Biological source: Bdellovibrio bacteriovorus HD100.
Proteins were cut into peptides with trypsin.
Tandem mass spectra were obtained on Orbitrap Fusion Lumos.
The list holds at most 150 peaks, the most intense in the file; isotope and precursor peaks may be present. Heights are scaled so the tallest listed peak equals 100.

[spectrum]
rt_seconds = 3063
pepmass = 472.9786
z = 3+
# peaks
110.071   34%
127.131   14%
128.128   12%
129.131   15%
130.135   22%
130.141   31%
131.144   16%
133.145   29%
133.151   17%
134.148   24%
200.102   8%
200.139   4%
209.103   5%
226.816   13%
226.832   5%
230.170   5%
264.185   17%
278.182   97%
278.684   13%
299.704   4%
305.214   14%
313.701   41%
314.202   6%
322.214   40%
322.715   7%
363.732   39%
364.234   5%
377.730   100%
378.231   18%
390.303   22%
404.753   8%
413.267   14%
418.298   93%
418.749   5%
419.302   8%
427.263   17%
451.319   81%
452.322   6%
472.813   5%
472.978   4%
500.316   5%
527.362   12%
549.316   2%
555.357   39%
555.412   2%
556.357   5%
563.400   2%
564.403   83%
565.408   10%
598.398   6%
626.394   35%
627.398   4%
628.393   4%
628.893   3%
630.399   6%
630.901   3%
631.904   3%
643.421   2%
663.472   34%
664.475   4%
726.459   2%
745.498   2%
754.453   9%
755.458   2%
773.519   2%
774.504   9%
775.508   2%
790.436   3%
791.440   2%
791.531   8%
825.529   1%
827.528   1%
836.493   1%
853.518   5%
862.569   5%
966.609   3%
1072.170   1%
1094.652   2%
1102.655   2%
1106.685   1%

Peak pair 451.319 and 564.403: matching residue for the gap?
The spacing of 113.084 matches leucine or isoleucine (L/I), whose residue mass is 113.084.

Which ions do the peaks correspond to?
451.319 (y1); 564.403 (y2); 663.472 (y3); 791.531 (y4); 862.569 (y5); 500.316 (y6 2+); 418.298 (b1); 555.357 (b2); 278.182 (b2 2+); 626.394 (b3); 313.701 (b3 2+); 754.453 (b4); 377.730 (b4 2+); 853.518 (b5); 427.263 (b5 2+); 966.609 (b6); 773.519 (y4-H2O); 774.504 (y4-NH3); 836.493 (b5-NH3); 418.749 (b5-NH3 2+); 390.303 (a1); 527.362 (a2); 598.398 (a3); 726.459 (a4); 825.529 (a5); 472.978 (prec 3+); 200.102 (AQ internal); 209.103 (HA internal); 110.071 (immonium H); 305.214 (intact tag); 127.131 (reporter); 128.128 (reporter); 129.131 (reporter); 130.135 (reporter); 130.141 (reporter); 131.144 (reporter); 133.145 (reporter); 133.151 (reporter); 134.148 (reporter); 278.684 (b2 2+ isotope); 314.202 (b3 2+ isotope); 378.231 (b4 2+ isotope); 419.302 (b1 isotope); 452.322 (y1 isotope); 556.357 (b2 isotope); 565.408 (y2 isotope); 627.398 (b3 isotope); 664.475 (y3 isotope); 755.458 (b4 isotope); 775.508 (y4-NH3 isotope)

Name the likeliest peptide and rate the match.
[TMTpro]-IHAQVLK[TMTpro] - secure

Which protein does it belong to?
Beta sliding clamp (dnaN, Q6MRS0), residues 129 to 135.